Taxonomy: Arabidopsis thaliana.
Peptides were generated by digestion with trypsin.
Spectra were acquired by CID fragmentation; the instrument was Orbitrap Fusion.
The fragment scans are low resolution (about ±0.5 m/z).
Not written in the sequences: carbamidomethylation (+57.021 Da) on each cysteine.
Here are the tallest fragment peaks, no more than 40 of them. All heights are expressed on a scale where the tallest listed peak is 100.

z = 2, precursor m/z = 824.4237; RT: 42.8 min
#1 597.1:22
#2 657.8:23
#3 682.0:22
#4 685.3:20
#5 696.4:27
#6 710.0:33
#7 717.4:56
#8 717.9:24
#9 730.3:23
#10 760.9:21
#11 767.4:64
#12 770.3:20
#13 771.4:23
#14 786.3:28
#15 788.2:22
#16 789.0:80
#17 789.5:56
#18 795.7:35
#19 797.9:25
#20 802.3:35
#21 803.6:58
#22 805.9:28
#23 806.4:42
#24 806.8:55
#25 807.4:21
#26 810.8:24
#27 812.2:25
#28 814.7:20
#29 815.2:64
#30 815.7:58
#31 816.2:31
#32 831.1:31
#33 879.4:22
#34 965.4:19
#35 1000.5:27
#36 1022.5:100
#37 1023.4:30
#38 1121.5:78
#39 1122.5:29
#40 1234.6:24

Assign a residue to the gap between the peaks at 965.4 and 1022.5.
A difference of 57.1 is observed; it matches glycine (G), residue mass 57.0.

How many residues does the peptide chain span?
It has 15 residues.

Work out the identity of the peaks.
  965.4 y8
  1022.5 y9 +G
  1121.5 y10 +V
  1234.6 y11 +I
  682.0 y12 2+ +Q
  717.4 y13 2+ +A
  770.3 b8
  815.2 prec-H2O 2+
  1023.4 y9 isotope
  1122.5 y10 isotope

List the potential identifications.
TLAQIVGSEDEARMK - 0.99

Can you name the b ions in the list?
b8.

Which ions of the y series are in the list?
y8, y9, y10, y11, y12 and y13.

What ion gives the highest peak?
Ion: y9. m/z: 1022.5. Corresponds to the last 9 residues (GSEDEARMK), charge 1+.